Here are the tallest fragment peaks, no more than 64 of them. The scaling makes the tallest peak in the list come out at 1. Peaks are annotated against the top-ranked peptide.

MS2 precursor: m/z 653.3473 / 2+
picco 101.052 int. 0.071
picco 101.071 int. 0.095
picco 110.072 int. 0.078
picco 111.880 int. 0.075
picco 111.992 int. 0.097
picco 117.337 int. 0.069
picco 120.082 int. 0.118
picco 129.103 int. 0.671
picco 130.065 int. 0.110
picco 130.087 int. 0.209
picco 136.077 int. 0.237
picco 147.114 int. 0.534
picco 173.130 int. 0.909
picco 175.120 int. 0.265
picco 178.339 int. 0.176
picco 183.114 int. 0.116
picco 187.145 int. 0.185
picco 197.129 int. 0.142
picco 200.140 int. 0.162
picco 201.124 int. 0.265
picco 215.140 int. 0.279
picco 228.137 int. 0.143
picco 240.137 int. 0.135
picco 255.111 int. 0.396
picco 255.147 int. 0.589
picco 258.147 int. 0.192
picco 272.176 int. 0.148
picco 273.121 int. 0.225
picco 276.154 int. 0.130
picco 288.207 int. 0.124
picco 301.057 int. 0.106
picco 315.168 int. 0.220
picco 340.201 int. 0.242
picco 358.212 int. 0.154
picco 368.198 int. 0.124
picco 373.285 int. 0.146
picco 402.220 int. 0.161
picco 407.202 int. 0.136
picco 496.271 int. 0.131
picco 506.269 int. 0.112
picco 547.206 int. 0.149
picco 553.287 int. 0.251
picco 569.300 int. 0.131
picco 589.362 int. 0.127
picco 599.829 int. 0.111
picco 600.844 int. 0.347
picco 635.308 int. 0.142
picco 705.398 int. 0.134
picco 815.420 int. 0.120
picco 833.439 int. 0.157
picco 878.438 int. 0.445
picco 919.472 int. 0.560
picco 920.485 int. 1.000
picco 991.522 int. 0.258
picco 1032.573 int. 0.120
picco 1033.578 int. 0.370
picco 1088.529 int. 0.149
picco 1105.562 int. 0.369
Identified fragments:
147.114  y1 +K
276.154  y2 +E
407.202  y3 +M
506.269  y4 +V
635.308  y5 +E
878.438  y7 +DK
991.522  y8 +L
496.271  y8^2+
1105.562  y9 +N
553.287  y9^2+
201.124  b2 +SI
315.168  b3 +N
129.103  y1-H2O
130.087  y1-NH3
258.147  y2-H2O
1088.529  y9-NH3
183.114  b2-H2O
173.130  a2
Ranking:
  SINLDKEVMEK, almost certain, 99%
Mods: none
Formula: C55H96N14O20S
Mass error: +11.8 ppm
Intensity explained: 39%
Backbone bonds with an ion: 8 of 10
Residues whose order the peaks leave open: S1-I2, D5-K6

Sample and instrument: Proteins were digested with trypsin. Spectra from Orbitrap Fusion Lumos, fragmentation method HCD.